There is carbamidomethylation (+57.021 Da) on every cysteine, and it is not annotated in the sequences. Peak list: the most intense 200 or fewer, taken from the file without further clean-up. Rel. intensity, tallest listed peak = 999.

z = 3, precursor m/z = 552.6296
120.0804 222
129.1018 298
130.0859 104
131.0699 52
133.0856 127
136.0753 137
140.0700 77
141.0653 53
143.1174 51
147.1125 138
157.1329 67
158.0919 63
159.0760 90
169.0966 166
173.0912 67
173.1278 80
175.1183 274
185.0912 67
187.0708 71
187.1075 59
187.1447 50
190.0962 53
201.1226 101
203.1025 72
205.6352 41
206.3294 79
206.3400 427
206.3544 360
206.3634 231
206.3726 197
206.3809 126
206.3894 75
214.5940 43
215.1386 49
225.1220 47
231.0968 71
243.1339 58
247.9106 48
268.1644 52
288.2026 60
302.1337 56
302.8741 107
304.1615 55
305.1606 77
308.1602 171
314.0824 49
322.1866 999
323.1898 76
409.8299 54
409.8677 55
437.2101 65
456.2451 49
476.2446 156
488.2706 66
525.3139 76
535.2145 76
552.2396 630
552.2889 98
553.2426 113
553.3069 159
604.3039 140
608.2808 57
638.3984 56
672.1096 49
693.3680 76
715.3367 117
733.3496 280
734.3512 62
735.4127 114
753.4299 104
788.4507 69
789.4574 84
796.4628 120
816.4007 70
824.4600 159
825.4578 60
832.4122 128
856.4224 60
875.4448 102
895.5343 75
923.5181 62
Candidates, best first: {"VREPAISAVEQTAQ[Deamidated]R": "98%"}
PTMs: deamidation on Q14
Elemental formula: C69H118N22O25
Precursor mass error: +1.9 ppm
Intensity explained: 22%
Protein: Titin (Ttn, A2ASS6)
Protein positions: 437-451
Taxon: Mus musculus
Observed mass: 1654.867 Da
Stretches of unproven order: V1-S7, T12-A13
Peaks accounted for: b2-NH3++ 120.0804, y1-NH3 158.0919, y1 175.1183, internal-TAQ[Deamidated] 302.1337, y2 304.1615, y4 476.2446, y5 604.3039, y6-H2O 715.3367, y6 733.3496, y6 M+1 734.3512, b7-H2O 735.4127, b7 753.4299, a8 796.4628, b8 824.4600, b8 M+1 825.4578, y7 832.4122

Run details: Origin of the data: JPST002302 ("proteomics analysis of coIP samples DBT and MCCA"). Source species: Mus musculus. Conditions of this sample: genotype: wild type; treatment: IgG control pull-down. Cleaved with trypsin. The spectra come from Q Exactive, and fragmentation was by HCD.